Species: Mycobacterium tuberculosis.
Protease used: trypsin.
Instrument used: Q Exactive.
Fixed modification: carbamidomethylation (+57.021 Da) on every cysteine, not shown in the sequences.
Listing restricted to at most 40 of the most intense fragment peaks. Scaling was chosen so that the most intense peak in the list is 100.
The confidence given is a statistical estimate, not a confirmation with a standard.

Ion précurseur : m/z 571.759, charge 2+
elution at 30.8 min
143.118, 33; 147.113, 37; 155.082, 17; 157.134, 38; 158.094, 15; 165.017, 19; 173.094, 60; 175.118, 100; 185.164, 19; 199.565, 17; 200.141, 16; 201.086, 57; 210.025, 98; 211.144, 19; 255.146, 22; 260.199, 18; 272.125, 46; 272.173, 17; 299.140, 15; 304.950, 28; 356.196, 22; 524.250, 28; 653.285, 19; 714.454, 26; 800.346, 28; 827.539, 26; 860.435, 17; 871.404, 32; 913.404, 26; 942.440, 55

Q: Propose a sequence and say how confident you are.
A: AEAAFEYADR
Conf.: 99%

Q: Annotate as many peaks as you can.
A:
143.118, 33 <none>; 147.113, 37 <none>; 155.082, 17 <none>; 157.134, 38 <none>; 158.094, 15 <y1-NH3>; 165.017, 19 <none>; 173.094, 60 <a2>; 175.118, 100 <y1>; 185.164, 19 <none>; 199.565, 17 <none>; 200.141, 16 <none>; 201.086, 57 <b2>; 210.025, 98 <none>; 211.144, 19 <none>; 255.146, 22 <none>; 260.199, 18 <none>; 272.125, 46 <b3>; 272.173, 17 <none>; 299.140, 15 <none>; 304.950, 28 <none>; 356.196, 22 <none>; 524.250, 28 <y4>; 653.285, 19 <y5>; 714.454, 26 <none>; 800.346, 28 <y6>; 827.539, 26 <none>; 860.435, 17 <none>; 871.404, 32 <y7>; 913.404, 26 <none>; 942.440, 55 <y8>

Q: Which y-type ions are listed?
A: y1, y4, y5, y6, y7 and y8.

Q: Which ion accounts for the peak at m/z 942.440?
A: m/z 942.440 = y8; the last 8 residues (AAFEYADR), charge 1+.

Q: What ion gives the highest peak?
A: What appears at m/z 175.118 is y1, namely the last residue (R), charge 1+.

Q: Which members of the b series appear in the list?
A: b2 and b3.